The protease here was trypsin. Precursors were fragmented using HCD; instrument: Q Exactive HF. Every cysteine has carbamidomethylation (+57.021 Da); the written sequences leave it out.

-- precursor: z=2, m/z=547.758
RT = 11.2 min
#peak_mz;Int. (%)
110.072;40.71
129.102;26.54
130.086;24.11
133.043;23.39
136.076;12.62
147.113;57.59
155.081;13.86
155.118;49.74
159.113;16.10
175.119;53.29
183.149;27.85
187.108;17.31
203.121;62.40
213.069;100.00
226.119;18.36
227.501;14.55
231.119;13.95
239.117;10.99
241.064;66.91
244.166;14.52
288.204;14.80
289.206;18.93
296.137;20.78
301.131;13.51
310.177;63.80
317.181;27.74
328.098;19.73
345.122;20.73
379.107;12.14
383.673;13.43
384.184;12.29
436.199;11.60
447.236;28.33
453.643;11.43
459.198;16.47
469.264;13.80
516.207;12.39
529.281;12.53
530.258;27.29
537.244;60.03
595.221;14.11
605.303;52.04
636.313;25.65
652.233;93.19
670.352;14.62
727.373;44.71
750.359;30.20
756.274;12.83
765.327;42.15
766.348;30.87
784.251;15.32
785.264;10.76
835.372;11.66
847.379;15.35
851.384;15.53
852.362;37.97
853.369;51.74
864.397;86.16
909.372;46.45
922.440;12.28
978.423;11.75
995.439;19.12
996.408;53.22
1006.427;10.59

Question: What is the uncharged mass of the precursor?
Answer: 1093.501 Da, the result of (m/z minus 1.00728) times 2.

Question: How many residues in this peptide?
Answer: It has 9 residues.

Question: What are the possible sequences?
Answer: VMNNVTCTR
Probability: 0.99

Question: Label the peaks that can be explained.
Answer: 175.119: y_1, 436.199: y_3, 537.244: y_4, 636.313: y_5, 750.359: y_6, 864.397: y_7, 995.439: y_8, 231.119: b_2, 459.198: b_4, 847.379: y_7-NH3, 978.423: y_8-NH3, 203.121: a_2, 133.043: C(cam) immonium

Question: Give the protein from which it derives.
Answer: Fatty acid-binding protein 5 (FABP5, P55052), residues 121 to 129.

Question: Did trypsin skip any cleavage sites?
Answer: Missed sites: 0.

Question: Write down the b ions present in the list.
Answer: b2 and b4.